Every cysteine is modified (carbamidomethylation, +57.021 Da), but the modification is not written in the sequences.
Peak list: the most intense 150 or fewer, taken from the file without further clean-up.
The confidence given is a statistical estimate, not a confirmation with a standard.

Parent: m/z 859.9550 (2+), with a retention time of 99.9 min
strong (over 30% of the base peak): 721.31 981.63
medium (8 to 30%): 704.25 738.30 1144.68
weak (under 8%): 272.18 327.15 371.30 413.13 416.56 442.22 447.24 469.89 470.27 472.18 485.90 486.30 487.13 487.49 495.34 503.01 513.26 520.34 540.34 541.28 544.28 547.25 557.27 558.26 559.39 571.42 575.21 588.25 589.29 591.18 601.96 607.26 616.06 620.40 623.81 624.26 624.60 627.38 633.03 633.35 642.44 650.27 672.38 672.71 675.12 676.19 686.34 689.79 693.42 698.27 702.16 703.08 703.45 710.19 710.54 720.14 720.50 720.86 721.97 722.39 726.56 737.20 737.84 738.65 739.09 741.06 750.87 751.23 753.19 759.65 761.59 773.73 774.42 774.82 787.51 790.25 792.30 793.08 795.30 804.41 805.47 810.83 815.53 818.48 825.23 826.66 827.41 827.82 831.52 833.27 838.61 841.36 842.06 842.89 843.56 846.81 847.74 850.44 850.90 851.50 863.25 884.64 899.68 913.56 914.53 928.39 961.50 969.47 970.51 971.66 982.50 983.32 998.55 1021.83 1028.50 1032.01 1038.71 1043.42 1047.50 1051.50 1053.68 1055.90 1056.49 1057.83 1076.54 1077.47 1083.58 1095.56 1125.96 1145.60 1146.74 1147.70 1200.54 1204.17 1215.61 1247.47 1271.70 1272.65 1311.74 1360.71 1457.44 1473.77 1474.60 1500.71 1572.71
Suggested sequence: FANNGAYPPDLSLIVK, 0.99
Calculated mass: 1717.9039 Da
Explained intensity: 53%
Bonds covered: 5 of 15
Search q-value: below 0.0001
Source protein: Cytochrome c domain-containing protein (AB1Y20_002227, A0AB34J8C5)
Position in protein: 148-163
Stretches of unproven order: F1-N4, P8-L11, S12-K16
Fragment annotation:
541.28 → y5-H2O+
557.27 → b6-H2O+
558.26 → b6-NH3+
559.39 → y5+
575.21 → b6+
720.14 → b7-H2O+
721.31 → b7-NH3+
738.30 → b7+
850.90 → precursor-H2O++
981.63 → y9+
982.50 → y9+ 13C
1144.68 → y10+
1145.60 → y10+ 13C
1215.61 → y11+
1272.65 → y12+

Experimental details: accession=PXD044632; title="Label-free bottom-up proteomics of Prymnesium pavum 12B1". The biological material was derived from Prymnesium parvum. Conditions of this sample: strain: 12B1; material: lyophilized cell pellet; extract: tryptic peptides (urea/SDS lysate). Digestion enzyme: trypsin. Precursors were fragmented using CID; instrument: Orbitrap Fusion. Fragment tolerance: 0.5 m/z.